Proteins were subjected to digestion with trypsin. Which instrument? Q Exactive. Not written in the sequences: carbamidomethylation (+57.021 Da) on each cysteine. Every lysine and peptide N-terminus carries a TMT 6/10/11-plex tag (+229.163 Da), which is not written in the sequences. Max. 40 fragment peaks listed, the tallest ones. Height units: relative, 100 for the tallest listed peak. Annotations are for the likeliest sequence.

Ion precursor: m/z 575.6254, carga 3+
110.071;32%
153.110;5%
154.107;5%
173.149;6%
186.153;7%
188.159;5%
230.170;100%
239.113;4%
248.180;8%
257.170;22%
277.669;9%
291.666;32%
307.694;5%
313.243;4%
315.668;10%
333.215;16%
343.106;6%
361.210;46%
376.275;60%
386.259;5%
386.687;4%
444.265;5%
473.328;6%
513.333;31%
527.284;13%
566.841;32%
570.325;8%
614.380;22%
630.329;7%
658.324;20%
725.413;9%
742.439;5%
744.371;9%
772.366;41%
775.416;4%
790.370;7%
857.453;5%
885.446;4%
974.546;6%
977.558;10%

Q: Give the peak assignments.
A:
376.275	y1 +K
513.333	y2 +H
257.170	y2^2
614.380	y3 +T
307.694	y3^2
742.439	y4 +Q
361.210	b1 +M
725.413	y4-NH3
527.284	b3-H3PO4
658.324	b4-H3PO4
772.366	b5-H3PO4
885.446	b6-H3PO4
333.215	a1
239.113	int TH
110.071	immonium H
230.170	intact tag

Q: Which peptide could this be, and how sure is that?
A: MPS[Phospho]MNIQTHK
Estimated probability: 0.99

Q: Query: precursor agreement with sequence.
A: Expected m/z 575.6258; deviation -0.7 ppm.

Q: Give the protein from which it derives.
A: Neuroblast differentiation-associated protein AHNAK (AHNAK, Q09666), residues 1569 to 1578.

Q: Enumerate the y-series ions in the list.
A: y1, y2, y3 and y4.

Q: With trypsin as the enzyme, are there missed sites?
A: No site was missed.